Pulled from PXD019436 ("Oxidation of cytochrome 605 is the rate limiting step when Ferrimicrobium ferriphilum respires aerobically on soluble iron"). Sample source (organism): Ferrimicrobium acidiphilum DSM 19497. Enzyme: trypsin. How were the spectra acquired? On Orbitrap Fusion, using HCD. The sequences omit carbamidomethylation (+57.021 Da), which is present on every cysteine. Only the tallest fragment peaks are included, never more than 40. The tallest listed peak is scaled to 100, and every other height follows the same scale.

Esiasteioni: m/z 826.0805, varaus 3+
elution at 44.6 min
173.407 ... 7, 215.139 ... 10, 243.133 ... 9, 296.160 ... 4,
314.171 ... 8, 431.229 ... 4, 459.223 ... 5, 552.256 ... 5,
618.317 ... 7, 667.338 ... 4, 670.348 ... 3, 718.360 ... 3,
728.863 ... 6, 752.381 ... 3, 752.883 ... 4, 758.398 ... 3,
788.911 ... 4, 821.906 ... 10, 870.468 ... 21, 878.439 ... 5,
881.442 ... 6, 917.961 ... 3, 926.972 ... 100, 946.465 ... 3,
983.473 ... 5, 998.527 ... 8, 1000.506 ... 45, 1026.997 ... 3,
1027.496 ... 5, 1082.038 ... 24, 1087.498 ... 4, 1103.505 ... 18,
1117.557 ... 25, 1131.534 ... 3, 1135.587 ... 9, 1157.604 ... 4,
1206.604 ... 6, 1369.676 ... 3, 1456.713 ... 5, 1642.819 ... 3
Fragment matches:
y8: 870.47
y9 +Q: 998.53
y10 +H: 1135.59
y12 +YA: 1369.68
y13 +S: 1456.71
y13++: 728.86
y14++ +W: 821.91
y15++ +L: 878.44
y16++ +P: 926.97
y17++ +F: 1000.51
y18++ +Y: 1082.04
y19++ +A: 1117.56
b2 +EL: 243.13
b3 +A: 314.17
y16-H2O++: 917.96
b3-H2O: 296.16
b4-H2O: 459.22
a2: 215.14
internal PLWSYA: 718.36
Candidate: ELAYFPLWSYAHQPAVELADR (prob. 0.99)
Mods: none
Formula: C117H166N28O32
Explained intensity: 74%
Bonds covered: 11 of 20
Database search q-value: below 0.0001
Source protein: L-lysine--8-amino-7-oxononanoate transaminase (bioK1, A0A0D8FYE0)
Species: Ferrimicrobium acidiphilum
Termini: one end was not made by the enzyme
Order not shown by the fragments: E1-L2, Y10-A11, P14-R21